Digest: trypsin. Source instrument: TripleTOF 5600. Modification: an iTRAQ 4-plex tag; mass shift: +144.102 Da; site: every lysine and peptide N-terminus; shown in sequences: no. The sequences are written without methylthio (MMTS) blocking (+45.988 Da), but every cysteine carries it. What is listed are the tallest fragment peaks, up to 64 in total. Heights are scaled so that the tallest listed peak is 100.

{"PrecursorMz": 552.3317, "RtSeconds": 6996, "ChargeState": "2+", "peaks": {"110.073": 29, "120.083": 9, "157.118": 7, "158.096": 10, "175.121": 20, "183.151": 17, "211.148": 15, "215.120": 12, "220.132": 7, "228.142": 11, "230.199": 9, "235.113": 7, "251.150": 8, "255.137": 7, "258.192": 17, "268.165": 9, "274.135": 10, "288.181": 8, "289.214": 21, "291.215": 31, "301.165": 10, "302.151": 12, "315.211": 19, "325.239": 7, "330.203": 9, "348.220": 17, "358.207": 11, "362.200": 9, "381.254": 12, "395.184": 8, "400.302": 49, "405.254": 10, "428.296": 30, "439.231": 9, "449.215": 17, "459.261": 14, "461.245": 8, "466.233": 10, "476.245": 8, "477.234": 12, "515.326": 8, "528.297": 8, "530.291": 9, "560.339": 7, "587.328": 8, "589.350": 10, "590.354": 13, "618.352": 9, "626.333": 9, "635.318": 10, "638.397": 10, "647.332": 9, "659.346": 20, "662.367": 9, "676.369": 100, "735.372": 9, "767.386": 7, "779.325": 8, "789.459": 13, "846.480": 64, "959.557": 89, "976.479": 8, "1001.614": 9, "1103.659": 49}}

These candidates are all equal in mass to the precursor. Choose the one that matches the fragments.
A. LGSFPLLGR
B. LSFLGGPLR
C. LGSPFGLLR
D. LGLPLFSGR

Answer: D
Matched b and y ions stand at 5 for A, 3 for B, 5 for C and 8 for D.

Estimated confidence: 0.99
Fragment annotation: 676.369 [y6]; 846.480 [y8]; 1103.659 [precursor]; 400.302 [a3]; 428.296 [b3]; 175.121 [y1]; 659.346 [y6-NH3]; 315.211 [b2]; 449.215 [y4-NH3]; 258.192 [b1]; 789.459 [y7]; 302.151 [y3-NH3]; 358.207 [PLF internal]; 301.165 [y3-H2O]; 158.096 [y1-NH3]; 466.233 [y4]; 268.165 [GLP internal]; 230.199 [a1]; 120.083 [immonium F]